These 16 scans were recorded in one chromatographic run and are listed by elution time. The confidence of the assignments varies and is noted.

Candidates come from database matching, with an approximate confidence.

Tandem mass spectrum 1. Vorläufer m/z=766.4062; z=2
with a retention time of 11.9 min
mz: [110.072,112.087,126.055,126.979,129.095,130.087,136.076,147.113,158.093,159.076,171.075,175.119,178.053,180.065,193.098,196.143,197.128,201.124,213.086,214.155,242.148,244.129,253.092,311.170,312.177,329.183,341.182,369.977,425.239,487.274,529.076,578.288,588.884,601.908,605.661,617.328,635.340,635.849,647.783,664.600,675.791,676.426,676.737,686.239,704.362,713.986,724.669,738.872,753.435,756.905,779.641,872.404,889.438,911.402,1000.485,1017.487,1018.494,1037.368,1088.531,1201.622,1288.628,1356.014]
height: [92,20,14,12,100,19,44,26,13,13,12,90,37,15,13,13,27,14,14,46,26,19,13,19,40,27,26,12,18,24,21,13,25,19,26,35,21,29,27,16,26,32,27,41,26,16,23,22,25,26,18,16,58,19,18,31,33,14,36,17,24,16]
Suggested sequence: QLSLAQGQSPAHHR via the M+2 peak
How sure: very high, 99%
Also possible: none in contention
Elemental formula: C64H104N24O20
Annotated peaks: Imm-H = 110.072, Imm-R-17 = 112.087, y1-17 = 158.093, y1 = 175.119, a2 = 214.155, b2 = 242.148, b3-18 = 311.170, y2 = 312.177, b3 = 329.183, b4-17 = 425.239, y5 = 617.328, y6 = 704.362, y8-17 = 872.404, y8 = 889.438, y9-17 = 1000.485, y9 = 1017.487, y9 iso1 = 1018.494, y10 = 1088.531, y11 = 1201.622, y12 = 1288.628

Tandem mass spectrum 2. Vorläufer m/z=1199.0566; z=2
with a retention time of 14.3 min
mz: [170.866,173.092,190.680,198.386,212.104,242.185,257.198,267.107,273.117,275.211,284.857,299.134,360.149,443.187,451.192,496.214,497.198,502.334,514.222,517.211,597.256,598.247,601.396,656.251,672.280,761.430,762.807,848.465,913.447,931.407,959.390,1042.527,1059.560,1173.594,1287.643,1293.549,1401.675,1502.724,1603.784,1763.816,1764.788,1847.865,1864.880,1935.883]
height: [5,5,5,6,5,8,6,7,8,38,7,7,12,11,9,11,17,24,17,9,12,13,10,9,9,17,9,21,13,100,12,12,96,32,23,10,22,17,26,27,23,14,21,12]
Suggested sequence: TGNSTATC[Carbamidomethyl]TTNNNPNSC[Carbamidomethyl]VNIKK via the M+1 peak
How sure: very high, 99%
Also possible: none in contention
Elemental formula: C93H158N32O38S2
Annotated peaks: TA internal = 173.092, NP internal = 212.104, IK internal = 242.185, y2-18 = 257.198, b3 = 273.117, y2 = 275.211, PNS internal = 299.134, b4 = 360.149, b5-18 = 443.187, y4 = 502.334, b6-18 = 514.222, y5 = 601.396, y6 = 761.430, y7 = 848.465, y9-17 = 1042.527, y9 = 1059.560, y10 = 1173.594, y11 = 1287.643, y12 = 1401.675, y13 = 1502.724, y14 = 1603.784, y15 = 1763.816, y16-17 = 1847.865, y16 = 1864.880, y17 = 1935.883

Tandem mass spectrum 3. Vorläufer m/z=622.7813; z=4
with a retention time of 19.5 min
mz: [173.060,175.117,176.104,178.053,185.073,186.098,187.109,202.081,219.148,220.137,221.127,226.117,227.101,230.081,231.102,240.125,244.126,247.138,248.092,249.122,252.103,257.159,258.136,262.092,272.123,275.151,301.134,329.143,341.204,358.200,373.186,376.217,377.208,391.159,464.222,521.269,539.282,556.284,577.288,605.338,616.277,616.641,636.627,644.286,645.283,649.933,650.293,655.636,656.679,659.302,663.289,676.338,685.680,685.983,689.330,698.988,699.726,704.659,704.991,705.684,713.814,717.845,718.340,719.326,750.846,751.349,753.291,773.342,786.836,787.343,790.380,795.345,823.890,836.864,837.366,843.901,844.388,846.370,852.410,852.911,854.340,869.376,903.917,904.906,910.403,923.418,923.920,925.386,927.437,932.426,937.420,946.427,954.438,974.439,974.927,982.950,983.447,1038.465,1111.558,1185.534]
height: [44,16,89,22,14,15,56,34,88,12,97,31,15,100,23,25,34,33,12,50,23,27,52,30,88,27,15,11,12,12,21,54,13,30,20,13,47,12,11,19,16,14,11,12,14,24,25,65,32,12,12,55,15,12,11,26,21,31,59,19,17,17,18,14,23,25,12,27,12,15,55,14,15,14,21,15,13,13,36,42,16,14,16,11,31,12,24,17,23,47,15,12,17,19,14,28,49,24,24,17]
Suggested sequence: EGNVFSC[Carbamidomethyl]SVMHEALHNHYTQK
How sure: high, 90%
Also possible: none in contention
Elemental formula: C106H158N32O34S2
Annotated peaks: y5^3 = 226.117, y2-18 = 257.159, y3 = 376.217, y7^2 = 464.222, y4-18 = 521.269, y4 = 539.282, y9^2 = 556.284, y5 = 676.338, y11^2 = 689.330, y6 = 790.380, y7-17 = 910.403, y7 = 927.437, y9 = 1111.558

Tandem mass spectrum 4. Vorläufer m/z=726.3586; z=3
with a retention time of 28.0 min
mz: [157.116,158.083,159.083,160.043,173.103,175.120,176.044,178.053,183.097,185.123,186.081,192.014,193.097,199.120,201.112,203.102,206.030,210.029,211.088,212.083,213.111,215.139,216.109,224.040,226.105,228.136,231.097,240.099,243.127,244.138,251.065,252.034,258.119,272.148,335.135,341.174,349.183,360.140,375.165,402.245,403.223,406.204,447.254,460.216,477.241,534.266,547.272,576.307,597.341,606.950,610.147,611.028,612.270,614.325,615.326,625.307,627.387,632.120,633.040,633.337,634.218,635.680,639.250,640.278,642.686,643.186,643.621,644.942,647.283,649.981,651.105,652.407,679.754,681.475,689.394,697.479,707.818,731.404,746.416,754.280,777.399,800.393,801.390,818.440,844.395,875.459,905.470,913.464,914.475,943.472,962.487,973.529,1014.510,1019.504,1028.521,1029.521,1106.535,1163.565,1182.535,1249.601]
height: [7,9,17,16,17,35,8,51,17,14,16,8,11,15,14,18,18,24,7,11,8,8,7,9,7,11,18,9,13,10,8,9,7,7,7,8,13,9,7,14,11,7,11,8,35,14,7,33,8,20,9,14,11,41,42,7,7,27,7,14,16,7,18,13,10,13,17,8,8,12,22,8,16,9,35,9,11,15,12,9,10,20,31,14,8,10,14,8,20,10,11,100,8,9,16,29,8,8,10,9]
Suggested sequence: none found

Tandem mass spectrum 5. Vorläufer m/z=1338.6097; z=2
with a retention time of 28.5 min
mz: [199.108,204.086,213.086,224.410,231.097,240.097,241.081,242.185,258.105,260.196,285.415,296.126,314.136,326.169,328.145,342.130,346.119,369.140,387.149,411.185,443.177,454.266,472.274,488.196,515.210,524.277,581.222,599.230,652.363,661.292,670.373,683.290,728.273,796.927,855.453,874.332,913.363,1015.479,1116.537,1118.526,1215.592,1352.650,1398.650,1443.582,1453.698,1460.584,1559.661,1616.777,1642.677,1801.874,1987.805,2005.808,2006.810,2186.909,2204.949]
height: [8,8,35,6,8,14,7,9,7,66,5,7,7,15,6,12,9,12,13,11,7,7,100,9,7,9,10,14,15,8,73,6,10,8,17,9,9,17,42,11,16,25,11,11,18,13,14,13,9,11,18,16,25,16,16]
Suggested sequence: ETEQEEQGQYTHVTC[Carbamidomethyl]GQPTPDLK via the M+1 peak
How sure: very high, 99%
Also possible: none in contention
Elemental formula: C111H171N31O44S
Annotated peaks: PT internal = 199.108, b2-18 = 213.086, b2 = 231.097, EQ-18 internal = 240.097, y2-18 = 242.185, EQ internal = 258.105, y2 = 260.196, PDL internal = 326.169, b3-18 = 342.130, C[Carbamidomethyl]GQ internal = 346.119, EQE-18 internal = 369.140, EQE internal = 387.149, PTPD internal = 411.185, y4-18 = 454.266, y4 = 472.274, b4 = 488.196, QEEQ internal = 515.210, b5-18 = 599.230, y6-18 = 652.363, y6 = 670.373, b6-18 = 728.273, y8 = 855.453, b7 = 874.332, b8-18 = 913.363, y9 = 1015.479, y10 = 1116.537, y11 = 1215.592, y12 = 1352.650, b12-17 = 1443.582, y13 = 1453.698, b12 = 1460.584, b13 = 1559.661, y14 = 1616.777, b14-18 = 1642.677, y16 = 1801.874, b17-18 = 1987.805, b17 = 2005.808, b17 iso1 = 2006.810, b19-17 = 2186.909

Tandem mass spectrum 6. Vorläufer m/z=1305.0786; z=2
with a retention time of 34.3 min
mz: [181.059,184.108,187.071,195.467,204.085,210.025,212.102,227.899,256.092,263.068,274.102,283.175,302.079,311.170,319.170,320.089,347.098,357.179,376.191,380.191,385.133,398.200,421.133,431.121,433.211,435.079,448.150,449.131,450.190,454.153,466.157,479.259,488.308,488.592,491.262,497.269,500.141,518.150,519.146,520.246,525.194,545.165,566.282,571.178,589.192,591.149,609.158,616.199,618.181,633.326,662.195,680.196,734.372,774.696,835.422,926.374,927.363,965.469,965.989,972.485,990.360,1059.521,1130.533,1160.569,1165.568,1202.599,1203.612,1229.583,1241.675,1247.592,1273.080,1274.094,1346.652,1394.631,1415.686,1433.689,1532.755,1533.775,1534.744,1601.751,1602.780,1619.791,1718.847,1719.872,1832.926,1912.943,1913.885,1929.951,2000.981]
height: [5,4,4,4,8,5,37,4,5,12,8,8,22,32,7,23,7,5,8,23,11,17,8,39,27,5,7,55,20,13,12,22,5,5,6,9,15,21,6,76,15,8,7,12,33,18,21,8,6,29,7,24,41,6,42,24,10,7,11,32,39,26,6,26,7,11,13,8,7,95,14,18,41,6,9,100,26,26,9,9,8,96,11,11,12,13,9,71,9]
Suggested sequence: M[Oxidation]S[Formyl]GEC[Carbamidomethyl]APNVSVSVSTSHTTISGGGSR
How sure: low, 50%
Also possible: [Formyl]-M[Oxidation]SGEC[Carbamidomethyl]APNVSVSVSTSHTTISGGGSR - low, 40%
The peaks do not settle the modification site.
Annotated peaks (top candidate): PN-28 internal = 184.108, GE internal = 187.071, PN internal = 212.102, b3-64 = 256.092, b2 = 263.068, b3-18 = 302.079, PNV internal = 311.170, y3 = 319.170, b3 = 320.089, GEC[Carbamidomethyl] internal = 347.098, y4 = 376.191, b4-64 = 385.133, PNVS internal = 398.200, a4 = 421.133, b4-18 = 431.121, y5 = 433.211, b4 = 449.131, PNVSV internal = 497.269, y6 = 520.246, b5-64 = 545.165, b5-18 = 591.149, b5 = 609.158, b6-64 = 616.199, y7 = 633.326, b6 = 680.196, y8 = 734.372, y9 = 835.422, y20^2 = 965.469, y10 = 972.485, b9 = 990.360, y11 = 1059.521, y12 = 1160.569, y13-18 = 1229.583, y13 = 1247.592, p-64^2 = 1273.080, y14 = 1346.652, y15-18 = 1415.686, y15 = 1433.689, y16 = 1532.755, y17-17 = 1602.780, y17 = 1619.791, y18 = 1718.847, y20-17 = 1912.943, y20 = 1929.951, y21 = 2000.981

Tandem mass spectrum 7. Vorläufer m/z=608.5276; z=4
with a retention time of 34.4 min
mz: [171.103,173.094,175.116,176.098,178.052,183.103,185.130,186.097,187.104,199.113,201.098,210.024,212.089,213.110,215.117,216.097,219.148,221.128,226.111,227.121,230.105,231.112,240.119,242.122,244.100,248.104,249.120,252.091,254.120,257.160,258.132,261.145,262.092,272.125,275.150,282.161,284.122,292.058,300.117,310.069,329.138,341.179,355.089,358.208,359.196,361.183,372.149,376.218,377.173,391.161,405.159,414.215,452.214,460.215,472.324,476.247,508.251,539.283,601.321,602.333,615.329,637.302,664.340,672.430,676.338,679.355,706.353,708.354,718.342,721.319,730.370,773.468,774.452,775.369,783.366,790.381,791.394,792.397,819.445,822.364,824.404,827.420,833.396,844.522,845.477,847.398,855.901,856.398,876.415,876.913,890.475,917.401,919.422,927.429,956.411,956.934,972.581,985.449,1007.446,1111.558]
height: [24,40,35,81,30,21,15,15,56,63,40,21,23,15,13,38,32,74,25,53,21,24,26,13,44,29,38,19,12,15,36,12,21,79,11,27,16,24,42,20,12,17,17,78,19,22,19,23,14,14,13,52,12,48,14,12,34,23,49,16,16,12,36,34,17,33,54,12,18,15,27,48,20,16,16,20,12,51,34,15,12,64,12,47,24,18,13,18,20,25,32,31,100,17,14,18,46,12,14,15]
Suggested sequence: GDVFTC[Carbamidomethyl]SVMHE[Carbamidomethyl]ALHNHYTQK
How sure: very low, 15%
Also possible: GDVFTC[Carbamidomethyl]SVMH[Carbamidomethyl]EALHNHYTQK - very low, 15%; another sequence or form - moderate, 70%
The peaks do not settle the modification site.
Annotated peaks (top candidate): y2-18 = 257.160, b3 = 272.125, y3-18 = 358.208, y3-17 = 359.196, y3 = 376.218, y4 = 539.283, y5 = 676.338, y12^2 = 783.366, y6 = 790.381, y14^2 = 876.415, y14^2 iso1 = 876.913, y7 = 927.429, y9 = 1111.558

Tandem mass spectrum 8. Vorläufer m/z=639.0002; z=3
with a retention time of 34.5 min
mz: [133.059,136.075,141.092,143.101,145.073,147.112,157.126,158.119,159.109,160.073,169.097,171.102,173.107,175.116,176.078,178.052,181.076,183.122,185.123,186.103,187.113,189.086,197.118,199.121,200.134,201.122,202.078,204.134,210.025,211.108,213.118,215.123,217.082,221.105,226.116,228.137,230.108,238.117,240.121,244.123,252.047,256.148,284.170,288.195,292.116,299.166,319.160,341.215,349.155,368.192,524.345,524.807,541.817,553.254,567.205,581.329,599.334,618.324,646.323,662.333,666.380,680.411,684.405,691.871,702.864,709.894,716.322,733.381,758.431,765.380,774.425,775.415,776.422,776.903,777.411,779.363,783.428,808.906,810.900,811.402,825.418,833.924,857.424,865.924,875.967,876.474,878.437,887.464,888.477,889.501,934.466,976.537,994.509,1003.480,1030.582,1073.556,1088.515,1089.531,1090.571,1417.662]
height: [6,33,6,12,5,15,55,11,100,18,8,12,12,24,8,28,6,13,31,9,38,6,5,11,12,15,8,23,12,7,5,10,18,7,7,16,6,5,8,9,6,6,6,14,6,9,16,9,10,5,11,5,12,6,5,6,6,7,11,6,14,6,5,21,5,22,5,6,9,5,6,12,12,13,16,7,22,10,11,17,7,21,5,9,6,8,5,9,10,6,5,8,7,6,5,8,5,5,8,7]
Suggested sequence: ALNSM[Oxidation]GQDLERPLE[Carbamidomethyl]LR
How sure: very low, 35%
Also possible: another sequence or form - moderate, 65%
Annotated peaks: y1 = 175.116, b3 = 299.166, b4-18 = 368.192, y8^2 = 541.817, y9^2 = 599.334, y5-18 = 666.380, y5 = 684.405, y11^2 = 691.871, y12^2 = 765.380, y13-64^2 = 776.903, y13-64^2 iso1 = 777.411, y13^2 = 808.906, y14-64^2 = 833.924, y14-17^2 = 857.424, y14^2 = 865.924

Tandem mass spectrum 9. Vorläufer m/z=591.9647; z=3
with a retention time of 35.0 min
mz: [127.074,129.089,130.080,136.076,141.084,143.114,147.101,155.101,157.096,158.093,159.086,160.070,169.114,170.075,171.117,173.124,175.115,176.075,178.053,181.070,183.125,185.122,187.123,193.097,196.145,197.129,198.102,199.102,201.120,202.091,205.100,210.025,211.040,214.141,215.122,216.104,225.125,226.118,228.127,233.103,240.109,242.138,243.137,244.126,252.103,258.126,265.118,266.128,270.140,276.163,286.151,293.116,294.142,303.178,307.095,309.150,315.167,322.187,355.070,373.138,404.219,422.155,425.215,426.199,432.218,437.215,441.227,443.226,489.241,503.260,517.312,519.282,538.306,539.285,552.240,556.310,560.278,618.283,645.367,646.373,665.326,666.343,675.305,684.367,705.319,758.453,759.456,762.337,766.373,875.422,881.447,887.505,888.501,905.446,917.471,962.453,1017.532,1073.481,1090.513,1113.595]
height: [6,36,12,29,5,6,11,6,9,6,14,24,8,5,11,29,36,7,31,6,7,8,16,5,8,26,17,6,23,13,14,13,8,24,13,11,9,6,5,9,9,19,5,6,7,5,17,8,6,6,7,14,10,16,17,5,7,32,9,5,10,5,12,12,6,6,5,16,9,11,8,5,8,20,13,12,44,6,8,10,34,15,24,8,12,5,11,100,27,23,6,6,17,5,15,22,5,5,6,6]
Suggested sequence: QISNLQQSISDAE[Carbamidomethyl]QR
How sure: moderate, 70%
Also possible: another sequence or form - very low, 30%
Annotated peaks: y1-17 = 158.093, b2-17 = 225.125, y2-17 = 286.151, y2 = 303.178, ISN internal = 315.167, DAE[Carbamidomethyl] internal = 373.138, b4-18 = 425.215, b4-17 = 426.199, b4 = 443.226, y3 = 489.241, b5-17 = 539.285, b5 = 556.310, y4 = 560.278, y5 = 675.305, b6 = 684.367, y6 = 762.337, y7 = 875.422, b8-18 = 881.447, y8 = 962.453, y9-17 = 1073.481, y9 = 1090.513

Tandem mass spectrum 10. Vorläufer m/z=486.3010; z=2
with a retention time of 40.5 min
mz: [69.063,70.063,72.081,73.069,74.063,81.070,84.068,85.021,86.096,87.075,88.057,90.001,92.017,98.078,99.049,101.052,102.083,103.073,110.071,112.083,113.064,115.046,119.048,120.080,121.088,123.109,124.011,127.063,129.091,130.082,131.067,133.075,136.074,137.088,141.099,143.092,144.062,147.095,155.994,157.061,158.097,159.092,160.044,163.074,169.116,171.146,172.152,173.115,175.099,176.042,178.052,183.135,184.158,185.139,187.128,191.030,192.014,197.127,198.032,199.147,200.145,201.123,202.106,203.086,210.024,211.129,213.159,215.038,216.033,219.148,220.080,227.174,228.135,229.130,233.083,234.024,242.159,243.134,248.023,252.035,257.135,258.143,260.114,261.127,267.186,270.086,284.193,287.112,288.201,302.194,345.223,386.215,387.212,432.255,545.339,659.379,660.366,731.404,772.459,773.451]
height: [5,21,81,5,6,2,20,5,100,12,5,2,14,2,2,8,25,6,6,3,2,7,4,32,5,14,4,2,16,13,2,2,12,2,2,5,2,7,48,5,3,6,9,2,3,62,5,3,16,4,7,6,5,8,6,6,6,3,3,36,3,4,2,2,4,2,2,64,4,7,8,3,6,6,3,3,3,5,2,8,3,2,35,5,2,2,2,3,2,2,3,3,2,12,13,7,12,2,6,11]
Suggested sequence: VVIN[Deamidated]ISGLR
How sure: moderate, 80%
Also possible: another sequence or form - very low, 20%
Annotated peaks: Imm-V = 72.081, Imm-L/I = 86.096, a2 = 171.146, a2 iso1 = 172.152, ISG internal = 258.143, y2 = 288.201, y3 = 345.223, y4 = 432.255, y5 = 545.339, y6 = 660.366, y7 = 773.451

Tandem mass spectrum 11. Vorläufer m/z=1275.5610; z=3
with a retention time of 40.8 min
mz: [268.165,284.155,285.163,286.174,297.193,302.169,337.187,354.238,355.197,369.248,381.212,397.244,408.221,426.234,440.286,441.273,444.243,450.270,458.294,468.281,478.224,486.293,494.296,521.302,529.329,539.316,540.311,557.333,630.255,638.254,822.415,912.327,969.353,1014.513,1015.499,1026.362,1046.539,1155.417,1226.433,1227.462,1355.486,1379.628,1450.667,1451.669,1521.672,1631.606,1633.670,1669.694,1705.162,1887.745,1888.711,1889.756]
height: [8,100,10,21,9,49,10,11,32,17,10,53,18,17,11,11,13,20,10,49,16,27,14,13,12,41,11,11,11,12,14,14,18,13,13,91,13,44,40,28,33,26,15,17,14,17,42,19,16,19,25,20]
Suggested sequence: SLTLAAPGEVRGPEGEQQDAGEFQEAEGGGGC[Carbamidomethyl]C[Carbamidomethyl]SSER via the M+2 peak
How sure: high, 85%
Also possible: another sequence or form - very low, 15%
Elemental formula: C153H240N48O63S2
Annotated peaks: TLA-18 internal = 268.165, b3-18 = 284.155, TLA internal = 286.174, b3 = 302.169, b4-18 = 397.244, a5 = 458.294, b5-18 = 468.281, y4 = 478.224, b5 = 486.293, a6 = 529.329, b6-18 = 539.316, b6 = 557.333, y5 = 638.254, y8 = 912.327, y9 = 969.353, y10 = 1026.362, y11 = 1155.417, y12 = 1226.433, y13 = 1355.486, y31^2 = 1633.670, y18 = 1887.745

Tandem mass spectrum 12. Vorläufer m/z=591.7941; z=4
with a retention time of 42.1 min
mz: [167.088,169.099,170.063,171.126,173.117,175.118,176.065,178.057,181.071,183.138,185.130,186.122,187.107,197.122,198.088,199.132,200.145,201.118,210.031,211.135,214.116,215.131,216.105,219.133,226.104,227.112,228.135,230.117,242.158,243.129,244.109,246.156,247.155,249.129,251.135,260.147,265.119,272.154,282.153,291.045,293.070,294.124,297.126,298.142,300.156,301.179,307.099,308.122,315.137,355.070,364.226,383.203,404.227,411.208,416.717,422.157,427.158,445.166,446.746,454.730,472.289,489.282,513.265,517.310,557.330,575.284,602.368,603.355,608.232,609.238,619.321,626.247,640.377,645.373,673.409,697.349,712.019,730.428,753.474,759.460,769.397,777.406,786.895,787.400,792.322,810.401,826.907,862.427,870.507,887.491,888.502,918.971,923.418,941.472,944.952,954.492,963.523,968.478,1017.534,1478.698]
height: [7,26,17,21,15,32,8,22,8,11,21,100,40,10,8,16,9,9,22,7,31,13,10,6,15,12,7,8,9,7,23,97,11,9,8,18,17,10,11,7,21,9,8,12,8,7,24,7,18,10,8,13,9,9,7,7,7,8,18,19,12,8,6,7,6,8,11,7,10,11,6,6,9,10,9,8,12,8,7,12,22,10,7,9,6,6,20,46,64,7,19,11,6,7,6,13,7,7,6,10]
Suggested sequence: NVQDAIADAEQRGE[Carbamidomethyl]HALKDAR
How sure: very low, 25%
Also possible: NVQDAIADAE[Carbamidomethyl]QRGEHALKDAR - very low, 25%; NVQDAIADAEQRGEH[Carbamidomethyl]ALKDAR - very low, 20%; another sequence or form - very low, 30%
The peaks do not settle the modification site.
Annotated peaks (top candidate): y1 = 175.118, a2 = 186.122, b2 = 214.116, y2 = 246.156, DAI internal = 300.156, y4 = 489.282, y13^3 = 513.265, y15^3 = 575.284, y5 = 602.368, y6 = 673.409, y13^2 = 769.397, y14^2 = 826.907, y15^2 = 862.427, y16^2 = 918.971, y17^2 = 954.492

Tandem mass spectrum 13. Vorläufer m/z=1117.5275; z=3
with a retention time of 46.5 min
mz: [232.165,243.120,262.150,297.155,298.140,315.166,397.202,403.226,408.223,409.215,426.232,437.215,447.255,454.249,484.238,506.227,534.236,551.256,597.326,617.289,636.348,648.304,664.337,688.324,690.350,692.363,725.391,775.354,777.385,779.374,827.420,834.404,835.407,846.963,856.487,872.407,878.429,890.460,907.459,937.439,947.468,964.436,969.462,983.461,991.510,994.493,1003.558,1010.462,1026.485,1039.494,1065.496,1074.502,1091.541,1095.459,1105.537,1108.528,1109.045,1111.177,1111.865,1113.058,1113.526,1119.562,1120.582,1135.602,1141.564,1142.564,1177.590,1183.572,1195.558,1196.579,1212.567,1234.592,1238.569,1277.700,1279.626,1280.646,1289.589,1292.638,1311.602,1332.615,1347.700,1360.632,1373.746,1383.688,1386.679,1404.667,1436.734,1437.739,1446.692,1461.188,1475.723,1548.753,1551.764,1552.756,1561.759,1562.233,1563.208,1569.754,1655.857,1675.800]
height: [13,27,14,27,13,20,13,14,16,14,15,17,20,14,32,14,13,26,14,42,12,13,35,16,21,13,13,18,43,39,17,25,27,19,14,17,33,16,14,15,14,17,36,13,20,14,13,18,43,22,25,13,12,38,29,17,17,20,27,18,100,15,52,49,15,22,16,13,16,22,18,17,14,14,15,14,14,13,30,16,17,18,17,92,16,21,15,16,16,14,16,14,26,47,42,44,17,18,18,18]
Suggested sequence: NQDEINKNVM[Oxidation]SAFGLTDDQVSGPPSAPTEDR via the M+2 peak
How sure: high, 85%
Also possible: another sequence or form - very low, 15%
Elemental formula: C138H218N40O55S
Annotated peaks: y5 = 617.289, y6 = 688.324, y7 = 775.354, y8 = 872.407, y9 = 969.462, y10 = 1026.485, y21-17^2 = 1065.496, p-17^3 = 1111.177, y11 = 1113.526, y12-17 = 1195.558, y12 = 1212.567, b11 = 1289.589, a12 = 1332.615, b12 = 1360.632

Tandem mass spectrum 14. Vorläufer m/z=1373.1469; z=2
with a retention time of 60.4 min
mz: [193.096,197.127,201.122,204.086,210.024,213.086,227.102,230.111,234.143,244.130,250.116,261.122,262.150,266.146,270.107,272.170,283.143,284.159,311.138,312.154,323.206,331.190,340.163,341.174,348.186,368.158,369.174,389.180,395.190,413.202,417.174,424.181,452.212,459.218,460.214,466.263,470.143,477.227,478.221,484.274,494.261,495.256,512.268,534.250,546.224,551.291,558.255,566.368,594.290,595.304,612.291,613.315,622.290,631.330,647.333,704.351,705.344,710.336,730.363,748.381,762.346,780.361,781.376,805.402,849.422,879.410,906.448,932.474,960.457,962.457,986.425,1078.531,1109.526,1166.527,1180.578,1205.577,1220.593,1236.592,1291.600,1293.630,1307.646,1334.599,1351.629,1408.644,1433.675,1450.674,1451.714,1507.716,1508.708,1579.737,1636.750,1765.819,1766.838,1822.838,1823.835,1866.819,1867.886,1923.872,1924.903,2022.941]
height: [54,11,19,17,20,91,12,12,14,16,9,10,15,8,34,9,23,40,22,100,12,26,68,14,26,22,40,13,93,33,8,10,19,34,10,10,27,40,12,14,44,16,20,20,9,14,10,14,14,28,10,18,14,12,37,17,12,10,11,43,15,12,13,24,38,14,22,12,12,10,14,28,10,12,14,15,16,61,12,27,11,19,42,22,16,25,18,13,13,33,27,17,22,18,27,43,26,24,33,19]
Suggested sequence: YFPD[Carbamidomethyl]VTVTWEVDGTTQTTGIENSK
How sure: very low, 35%
Also possible: YFPDVTVTWE[Carbamidomethyl]VDGTTQTTGIENSK - very low, 15%; [Carbamidomethyl]-YFPDVTVTWEVDGTTQTTGIENSK - very low, 5%; another sequence or form - low, 45%
The peaks do not settle the modification site.
Annotated peaks (top candidate): y2 = 234.143, a2 = 283.143, b2 = 311.138, y3 = 348.186, PD[Carbamidomethyl]V internal = 369.174, FPD[Carbamidomethyl] internal = 417.174, y4-18 = 459.218, y4 = 477.227, y6 = 647.333, y7-18 = 730.363, y7 = 748.381, b6-18 = 762.346, b6 = 780.361, y15-18^2 = 781.376, y8 = 849.422, b7 = 879.410, y9-17 = 960.457, b8-18 = 962.457, y10 = 1078.531, b9 = 1166.527, y12 = 1236.592, y23^2 = 1291.600, y13-17 = 1334.599, y13 = 1351.629, y14-17 = 1433.675, y14 = 1450.674, y15 = 1579.737, y16 = 1765.819

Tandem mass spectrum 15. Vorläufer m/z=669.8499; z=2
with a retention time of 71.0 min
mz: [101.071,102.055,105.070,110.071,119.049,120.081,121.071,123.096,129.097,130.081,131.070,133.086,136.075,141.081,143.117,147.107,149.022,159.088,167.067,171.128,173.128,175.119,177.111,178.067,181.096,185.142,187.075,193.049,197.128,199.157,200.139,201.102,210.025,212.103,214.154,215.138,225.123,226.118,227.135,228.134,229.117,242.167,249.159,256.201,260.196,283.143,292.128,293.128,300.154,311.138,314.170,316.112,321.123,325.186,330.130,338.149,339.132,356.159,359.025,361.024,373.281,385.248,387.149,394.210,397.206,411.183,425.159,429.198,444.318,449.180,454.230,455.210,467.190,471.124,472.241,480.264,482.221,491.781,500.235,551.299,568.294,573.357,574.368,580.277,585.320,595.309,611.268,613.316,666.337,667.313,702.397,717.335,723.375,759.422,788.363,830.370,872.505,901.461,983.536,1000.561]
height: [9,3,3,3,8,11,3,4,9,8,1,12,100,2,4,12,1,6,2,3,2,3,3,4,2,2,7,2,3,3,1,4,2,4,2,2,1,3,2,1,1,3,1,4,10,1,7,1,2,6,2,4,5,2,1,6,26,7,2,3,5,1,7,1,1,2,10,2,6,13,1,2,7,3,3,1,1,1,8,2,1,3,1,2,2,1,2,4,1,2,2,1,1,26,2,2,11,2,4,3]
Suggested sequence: [Formyl]-FYQLGEEALLK
How sure: moderate, 80%
Also possible: another sequence or form - very low, 20%
Annotated peaks: Imm-Q = 101.071, Imm-E = 102.055, Imm-F = 120.081, Imm-Y = 136.075, y2 = 260.196, YQ internal = 292.128, LGE internal = 300.154, a2 = 311.138, EAL internal = 314.170, GEE internal = 316.112, b2-18 = 321.123, EEA internal = 330.130, b2 = 339.132, y3 = 373.281, GEEA internal = 387.149, LGEE internal = 429.198, y4 = 444.318, b3-18 = 449.180, b3 = 467.190, y9-18^2 = 491.781, y5 = 573.357, b4 = 580.277, y6 = 702.397, y7 = 759.422, y8 = 872.505, y9-17 = 983.536, y9 = 1000.561

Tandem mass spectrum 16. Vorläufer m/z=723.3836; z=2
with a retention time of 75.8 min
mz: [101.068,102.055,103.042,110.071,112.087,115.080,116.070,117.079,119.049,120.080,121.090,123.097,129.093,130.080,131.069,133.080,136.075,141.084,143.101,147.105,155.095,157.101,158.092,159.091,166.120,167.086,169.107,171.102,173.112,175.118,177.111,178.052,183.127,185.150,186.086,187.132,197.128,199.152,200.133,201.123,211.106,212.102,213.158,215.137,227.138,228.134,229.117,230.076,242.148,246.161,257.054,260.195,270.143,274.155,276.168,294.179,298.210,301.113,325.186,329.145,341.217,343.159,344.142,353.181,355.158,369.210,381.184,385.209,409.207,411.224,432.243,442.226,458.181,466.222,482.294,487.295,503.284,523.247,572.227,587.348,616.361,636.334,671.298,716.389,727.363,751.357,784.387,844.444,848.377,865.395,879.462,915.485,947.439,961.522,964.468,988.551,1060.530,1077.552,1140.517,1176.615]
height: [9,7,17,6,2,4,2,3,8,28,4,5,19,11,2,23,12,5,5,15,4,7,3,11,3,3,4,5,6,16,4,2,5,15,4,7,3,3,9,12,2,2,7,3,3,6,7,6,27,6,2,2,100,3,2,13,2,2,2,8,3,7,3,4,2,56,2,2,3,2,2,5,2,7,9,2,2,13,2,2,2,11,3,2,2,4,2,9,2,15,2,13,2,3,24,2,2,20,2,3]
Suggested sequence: [Formyl]-GALVIVNDLGGDFK
How sure: high, 90%
Also possible: none in contention
Elemental formula: C65H104N16O21
Annotated peaks: Imm-F = 120.080, DL-28 internal = 201.123, LV internal = 213.158, LGG internal = 228.134, DL internal = 229.117, ND internal = 230.076, a3 = 242.148, b3 = 270.143, y2-18 = 276.168, y2 = 294.179, VND internal = 329.145, a4 = 341.217, NDL internal = 343.159, b4 = 369.210, y3 = 409.207, IVND internal = 442.226, y4 = 466.222, b5 = 482.294, y5 = 523.247, y6 = 636.334, y7 = 751.357, y8-17 = 848.377, y8 = 865.395, y9-17 = 947.439, y9 = 964.468, y10-17 = 1060.530, y10 = 1077.552, y11 = 1176.615

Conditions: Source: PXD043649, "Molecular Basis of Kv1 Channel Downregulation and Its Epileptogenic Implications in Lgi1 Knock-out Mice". Sample source (organism): Mus musculus. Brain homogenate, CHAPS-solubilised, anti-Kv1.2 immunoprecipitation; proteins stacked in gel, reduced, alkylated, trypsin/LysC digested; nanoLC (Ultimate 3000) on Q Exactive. Sample details: extract: anti-Kv1.2 immunoprecipitate (CHAPS-solubilised). Proteolysis: trypsin. Acquisition was done on Q Exactive.